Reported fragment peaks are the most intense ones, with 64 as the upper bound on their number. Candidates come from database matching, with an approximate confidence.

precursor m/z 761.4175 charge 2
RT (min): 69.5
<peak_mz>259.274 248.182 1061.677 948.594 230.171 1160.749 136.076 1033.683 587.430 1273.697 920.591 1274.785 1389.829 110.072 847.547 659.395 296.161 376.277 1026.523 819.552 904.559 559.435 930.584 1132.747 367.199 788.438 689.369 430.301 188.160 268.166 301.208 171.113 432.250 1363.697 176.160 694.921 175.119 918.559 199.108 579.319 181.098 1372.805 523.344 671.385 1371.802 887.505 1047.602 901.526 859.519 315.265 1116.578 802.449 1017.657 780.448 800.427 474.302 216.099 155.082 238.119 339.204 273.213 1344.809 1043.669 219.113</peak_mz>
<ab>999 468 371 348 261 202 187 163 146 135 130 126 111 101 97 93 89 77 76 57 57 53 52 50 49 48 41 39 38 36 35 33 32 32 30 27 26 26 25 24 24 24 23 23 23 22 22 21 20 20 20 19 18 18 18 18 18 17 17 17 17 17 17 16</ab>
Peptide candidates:
1) [+229.1629]-AMFYGAEFK[+229.1629]: very likely
PTMs: a TMT 6/10/11-plex tag on the N-terminus and a TMT 6/10/11-plex tag on K9
Chemical formula: C67[13C]8H110N12[15N]2O17S
Theoretical neutral mass: 1520.8103 Da
Matched intensity: 12%
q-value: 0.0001
Protein match: Putative acyl--CoA ligase YdaB (ydaB, P96575)
Organism: Bacillus subtilis
Stretches of unproven order: G5-E7
Fragment matches:
136.076 → immonium Y
230.171 → whole tag
273.213 → a1
301.208 → b1
376.277 → y1
432.250 → b2
523.344 → y2
579.319 → b3
780.448 → y5

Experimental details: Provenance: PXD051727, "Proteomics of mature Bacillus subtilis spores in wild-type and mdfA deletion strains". Source species: Bacillus subtilis PY79. Sample details: strain: PY79; material: mature spores; extract: high pH reversed-phase peptide fraction; fraction: 6. The protease here was trypsin. MS used: Orbitrap Fusion.